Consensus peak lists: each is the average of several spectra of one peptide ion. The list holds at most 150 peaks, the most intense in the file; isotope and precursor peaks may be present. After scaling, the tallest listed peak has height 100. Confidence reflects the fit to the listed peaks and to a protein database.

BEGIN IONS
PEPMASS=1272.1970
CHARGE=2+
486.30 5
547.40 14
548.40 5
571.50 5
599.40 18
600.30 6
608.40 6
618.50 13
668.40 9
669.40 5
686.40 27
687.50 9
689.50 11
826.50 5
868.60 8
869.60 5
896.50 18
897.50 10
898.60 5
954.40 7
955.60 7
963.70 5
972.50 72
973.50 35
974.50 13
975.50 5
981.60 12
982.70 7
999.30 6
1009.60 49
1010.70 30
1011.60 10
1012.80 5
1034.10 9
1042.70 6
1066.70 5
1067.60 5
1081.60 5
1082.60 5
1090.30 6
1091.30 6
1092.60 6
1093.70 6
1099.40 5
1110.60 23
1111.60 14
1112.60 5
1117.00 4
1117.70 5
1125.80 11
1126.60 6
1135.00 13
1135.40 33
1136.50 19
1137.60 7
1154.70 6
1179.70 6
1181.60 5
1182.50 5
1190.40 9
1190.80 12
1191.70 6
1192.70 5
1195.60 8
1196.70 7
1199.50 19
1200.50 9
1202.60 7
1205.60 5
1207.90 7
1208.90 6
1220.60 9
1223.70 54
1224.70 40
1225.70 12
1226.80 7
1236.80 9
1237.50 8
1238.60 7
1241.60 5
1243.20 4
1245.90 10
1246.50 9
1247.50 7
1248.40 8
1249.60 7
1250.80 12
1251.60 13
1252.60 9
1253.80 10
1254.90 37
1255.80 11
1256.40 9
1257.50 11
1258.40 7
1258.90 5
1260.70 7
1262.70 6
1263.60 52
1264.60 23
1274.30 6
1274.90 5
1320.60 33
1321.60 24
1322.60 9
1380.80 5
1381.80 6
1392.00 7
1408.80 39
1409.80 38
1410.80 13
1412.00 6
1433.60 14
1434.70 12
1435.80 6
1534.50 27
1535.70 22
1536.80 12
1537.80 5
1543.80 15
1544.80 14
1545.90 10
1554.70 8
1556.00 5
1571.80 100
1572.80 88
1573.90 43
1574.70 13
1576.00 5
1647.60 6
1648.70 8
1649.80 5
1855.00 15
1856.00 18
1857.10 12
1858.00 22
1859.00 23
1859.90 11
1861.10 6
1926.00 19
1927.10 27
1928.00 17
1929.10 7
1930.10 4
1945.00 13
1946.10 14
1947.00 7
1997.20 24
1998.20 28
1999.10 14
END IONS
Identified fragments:
| m/z | ion |
|---|---|
| 547.40 | y5 |
| 972.50 | y9 |
| 1135.40 | y10 |
| 1263.60 | y11 |
| 1320.60 | y12 |
| 1433.60 | y13 |
| 1858.00 | y17 |
| 1945.00 | y18 |
| 486.30 | b4 |
| 599.40 | b5 |
| 686.40 | b6 |
| 896.50 | b8 |
| 1009.60 | b9 |
| 1110.60 | b10 |
| 1223.70 | b11 |
| 1408.80 | b13 |
| 1571.80 | b14 |
| 1855.00 | b16 |
| 1926.00 | b17 |
| 1997.20 | b18 |
| 668.40 | b6-H2O |
| 1092.60 | b10-H2O |
| 1093.70 | b10-NH3 |
| 1205.60 | b11-H2O |
| 1262.70 | b12-H2O |
| 981.60 | a9 |
| 1082.60 | a10 |
| 1380.80 | a13 |
| 548.40 | y5 iso1 |
| 687.50 | b6 iso1 |
| 897.50 | b8 iso1 |
| 973.50 | y9 iso1 |
| 1010.70 | b9 iso1 |
| 1111.60 | b10 iso1 |
| 1136.50 | y10 iso1 |
| 1224.70 | b11 iso1 |
| 1264.60 | y11 iso1 |
| 1321.60 | y12 iso1 |
| 1409.80 | b13 iso1 |
| 1434.70 | y13 iso1 |
| 1572.80 | b14 iso1 |
| 1856.00 | b16 iso1 |
| 1859.00 | y17 iso1 |
| 1946.10 | y18 iso1 |
| 1998.20 | b18 iso1 |
Interpretation: RSELLSPLLTLGQYPWAASLAEK, confident
Formula: C117H187N29O34
Intensity explained: 55%
Bond coverage: 13 of 22

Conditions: In terms of species, the sample is from Rattus norvegicus. The fragmentation method was CID. Low-resolution MS/MS; allow 0.5 m/z on fragment masses.